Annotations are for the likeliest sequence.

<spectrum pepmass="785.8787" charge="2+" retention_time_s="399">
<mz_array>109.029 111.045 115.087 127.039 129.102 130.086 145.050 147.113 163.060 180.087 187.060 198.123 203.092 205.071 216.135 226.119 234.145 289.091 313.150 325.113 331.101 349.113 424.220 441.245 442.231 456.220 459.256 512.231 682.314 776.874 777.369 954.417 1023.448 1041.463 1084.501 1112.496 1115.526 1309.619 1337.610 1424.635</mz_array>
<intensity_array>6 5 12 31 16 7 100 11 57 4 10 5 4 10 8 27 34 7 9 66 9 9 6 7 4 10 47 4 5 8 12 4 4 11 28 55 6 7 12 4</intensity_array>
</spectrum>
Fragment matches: 147.113 y1+, 234.145 y2+, 459.256 y4+, 1115.526 y12+, 456.220 b4+, 682.314 b6+, 954.417 b10+, 1041.463 b11+, 1112.496 b12+, 1337.610 b14+, 1424.635 b15+, 129.102 y1-H2O+, 130.086 y1-NH3+, 216.135 y2-H2O+, 441.245 y4-H2O+, 442.231 y4-NH3+, 1023.448 b11-H2O+, 512.231 b11-H2O++, 1084.501 a12+, 1309.619 a14+, 776.874 precursor-H2O++, 777.369 precursor-NH3++, 313.150 int. PQS
Top candidate: (pyro)-QTSRPEAGSGSAPQSK (prob. 90%)
Mods: cyclisation to pyroglutamate on the N-terminus
Chemical formula: C63H103N21O26
Theoretical neutral mass: 1569.7383 Da
Intensity explained: 46%
Cleavages seen: 7 of 15
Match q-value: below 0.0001
Source protein: Uncharacterized protein (CHLRE_02g092800v5, A8I9F3)
Location: 167-182
Precursor neutral mass: 1569.743 Da

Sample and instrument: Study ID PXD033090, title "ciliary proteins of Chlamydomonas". The sample under study is from Chlamydomonas reinhardtii. Recorded for this sample: strain: 21gr (CC-1690, mt+); genotype: wild type; material: cilia. The digestion used trypsin. Instrument and fragmentation method: Q Exactive HF, HCD.